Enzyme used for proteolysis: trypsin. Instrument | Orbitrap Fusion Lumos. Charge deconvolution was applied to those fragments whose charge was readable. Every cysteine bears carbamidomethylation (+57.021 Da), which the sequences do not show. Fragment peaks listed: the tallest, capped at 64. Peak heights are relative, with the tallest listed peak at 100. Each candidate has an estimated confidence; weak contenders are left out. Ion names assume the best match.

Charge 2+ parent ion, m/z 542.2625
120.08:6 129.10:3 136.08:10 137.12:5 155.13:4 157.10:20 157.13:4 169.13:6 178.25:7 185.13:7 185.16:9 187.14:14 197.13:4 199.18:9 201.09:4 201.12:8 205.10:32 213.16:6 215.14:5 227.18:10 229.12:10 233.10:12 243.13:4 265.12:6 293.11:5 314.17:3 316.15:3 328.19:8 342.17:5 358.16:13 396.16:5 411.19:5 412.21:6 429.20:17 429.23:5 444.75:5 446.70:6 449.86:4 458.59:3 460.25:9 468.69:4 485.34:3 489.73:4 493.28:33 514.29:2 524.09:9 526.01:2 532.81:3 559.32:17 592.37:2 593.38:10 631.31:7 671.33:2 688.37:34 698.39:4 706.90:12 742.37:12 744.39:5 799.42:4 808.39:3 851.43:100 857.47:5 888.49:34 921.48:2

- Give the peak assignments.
  - y1, 185.13
- y3, 460.25
- y4, 559.32
- y5, 688.37
- y6, 851.43
- b2, 233.10
- b3, 396.16
- a2, 205.10
- Imm-F, 120.08
- Imm-Y, 136.08

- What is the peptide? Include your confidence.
  #1 TMYEVFQR[Label:13C(6)15N(4)] (prob. 99%)

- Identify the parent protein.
  Long-chain-fatty-acid--CoA ligase 5 (ACSL5, Q9ULC5), residues 76 to 83.

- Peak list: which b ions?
  b2 and b3.

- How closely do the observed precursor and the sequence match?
  The theoretical m/z is 542.2620, which gives an error of +0.9 ppm.

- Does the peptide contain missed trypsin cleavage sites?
  None were missed.